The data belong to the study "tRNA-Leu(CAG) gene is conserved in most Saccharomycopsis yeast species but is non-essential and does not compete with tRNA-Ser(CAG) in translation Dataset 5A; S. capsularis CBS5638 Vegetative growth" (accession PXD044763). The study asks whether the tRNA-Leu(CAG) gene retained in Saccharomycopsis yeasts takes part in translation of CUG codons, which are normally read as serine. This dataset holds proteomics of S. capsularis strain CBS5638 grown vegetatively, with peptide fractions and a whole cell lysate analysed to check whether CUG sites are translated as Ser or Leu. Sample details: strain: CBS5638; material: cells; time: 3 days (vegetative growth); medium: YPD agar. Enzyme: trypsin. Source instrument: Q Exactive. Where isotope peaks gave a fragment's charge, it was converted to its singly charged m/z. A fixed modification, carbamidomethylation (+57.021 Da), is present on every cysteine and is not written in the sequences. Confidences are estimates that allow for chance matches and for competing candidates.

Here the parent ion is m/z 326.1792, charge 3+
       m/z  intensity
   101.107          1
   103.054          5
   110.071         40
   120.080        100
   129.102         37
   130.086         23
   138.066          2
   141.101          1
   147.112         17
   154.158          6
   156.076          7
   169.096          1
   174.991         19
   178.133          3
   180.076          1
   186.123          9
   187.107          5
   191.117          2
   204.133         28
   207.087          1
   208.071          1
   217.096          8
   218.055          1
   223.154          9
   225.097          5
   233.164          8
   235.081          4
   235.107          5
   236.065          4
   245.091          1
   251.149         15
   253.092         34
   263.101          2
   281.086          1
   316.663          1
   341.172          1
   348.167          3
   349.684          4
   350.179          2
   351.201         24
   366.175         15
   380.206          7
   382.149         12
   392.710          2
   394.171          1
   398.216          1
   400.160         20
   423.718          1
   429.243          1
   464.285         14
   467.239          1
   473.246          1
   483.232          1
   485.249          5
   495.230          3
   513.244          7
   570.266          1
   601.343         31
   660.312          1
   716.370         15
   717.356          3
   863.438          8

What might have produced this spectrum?
LFDHLFGK
Reliability: near certain
Next best: n/a

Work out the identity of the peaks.
Imm-K at 101.107, Imm-H at 110.071, Imm-F at 120.080, y1-18 at 129.102, y1-17 at 130.086, y1 at 147.112, y2-18 at 186.123, y2-17 at 187.107, y2 at 204.133, internal-HL-28 at 223.154, internal-DH-28 at 225.097, a2 at 233.164, internal-FD-28 at 235.107, internal-HL at 251.149, internal-DH at 253.092, internal-FD at 263.101, y6-18^2+ at 349.684, y6-17^2+ at 350.179, y3 at 351.201, internal-DHL at 366.175, internal-HLF at 398.216, internal-FDH at 400.160, y4 at 464.285, a4 at 485.249, b4-18 at 495.230, b4 at 513.244, y5 at 601.343, y6 at 716.370, y7 at 863.438

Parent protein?
Uncharacterized protein (DASC09_027600, A0AAV5QM70, Saccharomycopsis crataegensis), residues 316 to 323.

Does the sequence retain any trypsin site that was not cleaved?
No.

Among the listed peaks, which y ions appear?
y1, y2, y3, y4, y5, y6 and y7.